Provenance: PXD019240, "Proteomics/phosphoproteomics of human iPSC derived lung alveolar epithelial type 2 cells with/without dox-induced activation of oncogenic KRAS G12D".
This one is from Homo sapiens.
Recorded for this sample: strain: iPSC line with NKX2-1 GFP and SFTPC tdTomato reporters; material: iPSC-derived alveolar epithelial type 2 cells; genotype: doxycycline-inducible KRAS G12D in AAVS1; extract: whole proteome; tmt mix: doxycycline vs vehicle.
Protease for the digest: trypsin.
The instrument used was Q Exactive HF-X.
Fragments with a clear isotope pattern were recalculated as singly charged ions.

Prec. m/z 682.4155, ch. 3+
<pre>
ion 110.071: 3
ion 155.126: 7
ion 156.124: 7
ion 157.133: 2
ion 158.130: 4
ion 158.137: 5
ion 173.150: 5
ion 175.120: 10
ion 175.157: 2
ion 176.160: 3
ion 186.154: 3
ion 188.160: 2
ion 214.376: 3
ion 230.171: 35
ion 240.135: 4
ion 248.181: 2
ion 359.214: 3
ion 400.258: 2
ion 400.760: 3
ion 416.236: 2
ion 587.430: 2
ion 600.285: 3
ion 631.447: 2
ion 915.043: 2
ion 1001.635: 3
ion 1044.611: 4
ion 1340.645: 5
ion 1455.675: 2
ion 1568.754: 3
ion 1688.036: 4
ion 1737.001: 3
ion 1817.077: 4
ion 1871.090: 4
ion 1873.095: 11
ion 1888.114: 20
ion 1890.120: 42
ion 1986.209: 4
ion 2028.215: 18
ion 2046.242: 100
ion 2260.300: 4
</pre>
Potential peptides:
* [TMT6plex]-EAQK[TMT6plex]ELQEK[TMT6plex]VR, probable
Calculated monoisotopic mass: 2044.2249 Da
Mass error: -0.1 ppm
Bond coverage: 4 of 10
Protein match: U4/U6 small nuclear ribonucleoprotein Prp3 (PRPF3, O43395)
Assigned peaks: 230.171 = whole tag, 175.120 = y1, 1044.611 = b5, 359.214 = b1, 1001.635 = y6, 631.447 = y3